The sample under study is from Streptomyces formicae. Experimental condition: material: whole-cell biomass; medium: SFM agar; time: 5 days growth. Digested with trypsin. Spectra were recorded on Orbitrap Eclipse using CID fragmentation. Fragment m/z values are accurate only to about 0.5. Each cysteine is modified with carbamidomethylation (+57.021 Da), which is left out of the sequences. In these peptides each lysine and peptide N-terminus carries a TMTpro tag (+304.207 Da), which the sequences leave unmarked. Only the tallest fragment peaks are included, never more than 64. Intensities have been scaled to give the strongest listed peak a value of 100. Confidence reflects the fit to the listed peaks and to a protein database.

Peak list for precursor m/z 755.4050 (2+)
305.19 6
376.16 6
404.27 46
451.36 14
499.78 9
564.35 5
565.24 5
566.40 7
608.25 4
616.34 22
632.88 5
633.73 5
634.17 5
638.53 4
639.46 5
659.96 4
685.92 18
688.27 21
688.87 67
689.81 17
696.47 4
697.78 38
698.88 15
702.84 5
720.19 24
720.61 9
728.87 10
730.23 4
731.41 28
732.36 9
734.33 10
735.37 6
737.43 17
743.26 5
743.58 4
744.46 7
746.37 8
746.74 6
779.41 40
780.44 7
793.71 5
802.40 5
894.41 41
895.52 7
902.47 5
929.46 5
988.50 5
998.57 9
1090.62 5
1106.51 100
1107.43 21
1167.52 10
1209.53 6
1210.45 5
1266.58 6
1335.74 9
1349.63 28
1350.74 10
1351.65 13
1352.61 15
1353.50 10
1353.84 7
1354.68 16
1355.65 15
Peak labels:
- y2-17, 305.19
- b1, 404.27
- b3, 616.34
- b4, 731.41
- b4 isotope, 732.36
- prec-18^2+, 746.37
- y6, 779.41
- y6 isotope, 780.44
- b5, 802.40
- y7, 894.41
- y7 isotope, 895.52
- b6, 988.50
- y9, 1106.51
- y9 isotope, 1107.43
- b9, 1335.74
Best hit: VPDDAWSLFR
Estimated probability: 99%
Calculated monoisotopic mass: 1508.7948 Da; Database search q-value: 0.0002; Protein match: CHAT domain-containing protein (KY5_6297c, A0A291QIP4); Protein positions: 858-867; Organism: Streptomyces formicae; Order not fixed by the main ion series: P2-D3, S7-F9